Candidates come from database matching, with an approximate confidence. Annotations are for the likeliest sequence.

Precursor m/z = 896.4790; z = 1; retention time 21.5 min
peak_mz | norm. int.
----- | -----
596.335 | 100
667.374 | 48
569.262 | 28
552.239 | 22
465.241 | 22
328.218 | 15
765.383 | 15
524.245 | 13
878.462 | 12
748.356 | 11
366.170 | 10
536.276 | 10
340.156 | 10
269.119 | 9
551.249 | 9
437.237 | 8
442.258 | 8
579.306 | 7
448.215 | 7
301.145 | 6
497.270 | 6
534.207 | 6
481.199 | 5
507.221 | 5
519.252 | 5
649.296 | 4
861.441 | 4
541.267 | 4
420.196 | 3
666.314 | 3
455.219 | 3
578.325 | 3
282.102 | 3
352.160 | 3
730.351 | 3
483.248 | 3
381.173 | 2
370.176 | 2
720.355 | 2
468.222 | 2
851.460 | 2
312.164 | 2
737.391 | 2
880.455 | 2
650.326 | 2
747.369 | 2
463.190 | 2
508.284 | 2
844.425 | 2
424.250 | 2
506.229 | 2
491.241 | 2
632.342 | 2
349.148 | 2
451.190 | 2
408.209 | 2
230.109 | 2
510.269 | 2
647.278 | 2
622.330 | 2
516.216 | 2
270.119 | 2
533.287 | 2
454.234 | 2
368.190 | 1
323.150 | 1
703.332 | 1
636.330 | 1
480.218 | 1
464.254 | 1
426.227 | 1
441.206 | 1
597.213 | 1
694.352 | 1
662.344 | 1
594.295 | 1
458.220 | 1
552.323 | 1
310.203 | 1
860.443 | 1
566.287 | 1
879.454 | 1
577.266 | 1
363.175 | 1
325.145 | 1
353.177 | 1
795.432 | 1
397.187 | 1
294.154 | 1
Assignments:
328.218,y(3)
442.258,y(4)
596.335,y(6)
667.374,y(7)
795.432,y(8)
230.109,b(2)
301.145,b(3)
455.219,b(5)
569.262,b(6)
666.314,b(7)
765.383,b(8)
424.250,y(4)-H2O
579.306,y(6)-NH3
650.326,y(7)-NH3
381.173,b(4)-NH3
551.249,b(6)-H2O
552.239,b(6)-NH3
649.296,b(7)-NH3
747.369,b(8)-H2O
748.356,b(8)-NH3
541.267,a(6)
737.391,a(8)
878.462,prec-H2O
879.454,prec-NH3
269.119,internal PGN
340.156,internal APGN
366.170,internal PGNP
368.190,internal GNPV
465.241,internal PGNPV
270.119,internal PGN iso1
Peptide: TQAPGNPVL
Estimated probability: 0.99
Chemical formula: C39H65N11O13
Precursor mass error: -5.1 ppm
Matched intensity: 70%
Bond coverage: 7 of 8
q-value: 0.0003
Protein's organism: Homo sapiens
Measured neutral mass: 895.472 Da
Stretches of unproven order: P4-G5

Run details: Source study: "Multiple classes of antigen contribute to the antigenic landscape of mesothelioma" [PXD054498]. Sampled organism(s): Homo sapiens. Recorded for this sample: material: pleural effusion cells; clinical group: epithelioid malignant pleural mesothelioma; extract: HLA class I peptides (W6/32 immunoprecipitation). Peptides analyzed as is, no protease digest. Which instrument? Bruker Daltonics timsTOF series.